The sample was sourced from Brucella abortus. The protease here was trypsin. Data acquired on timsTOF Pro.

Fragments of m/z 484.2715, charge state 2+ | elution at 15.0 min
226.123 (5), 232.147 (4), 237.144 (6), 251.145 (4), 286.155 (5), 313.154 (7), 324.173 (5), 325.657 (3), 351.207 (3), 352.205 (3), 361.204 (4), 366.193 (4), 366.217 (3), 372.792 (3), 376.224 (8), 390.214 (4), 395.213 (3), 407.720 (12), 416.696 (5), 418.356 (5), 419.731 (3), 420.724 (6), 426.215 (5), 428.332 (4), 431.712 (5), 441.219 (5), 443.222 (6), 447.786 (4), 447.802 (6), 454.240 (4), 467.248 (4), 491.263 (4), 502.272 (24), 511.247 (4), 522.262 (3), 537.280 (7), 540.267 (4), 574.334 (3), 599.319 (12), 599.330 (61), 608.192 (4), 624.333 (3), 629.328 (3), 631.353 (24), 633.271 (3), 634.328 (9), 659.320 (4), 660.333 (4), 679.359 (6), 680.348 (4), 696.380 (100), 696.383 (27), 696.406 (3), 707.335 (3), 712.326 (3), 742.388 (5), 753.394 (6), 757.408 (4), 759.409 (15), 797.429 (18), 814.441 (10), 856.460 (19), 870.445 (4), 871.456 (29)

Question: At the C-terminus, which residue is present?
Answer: Residue: arginine (R).

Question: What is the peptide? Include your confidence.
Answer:
1) GLTPPQAQR, almost certain

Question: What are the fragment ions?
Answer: y6 (696.380), y5 (599.330), y4 (502.272), y7 (797.429), y6-17 (679.359), y2-17 (286.155), y7-18^2 (390.214), b4-18 (351.207)

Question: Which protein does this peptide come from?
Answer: Cell division coordinator CpoB (cpoB, Q57BI7), residues 173 to 181.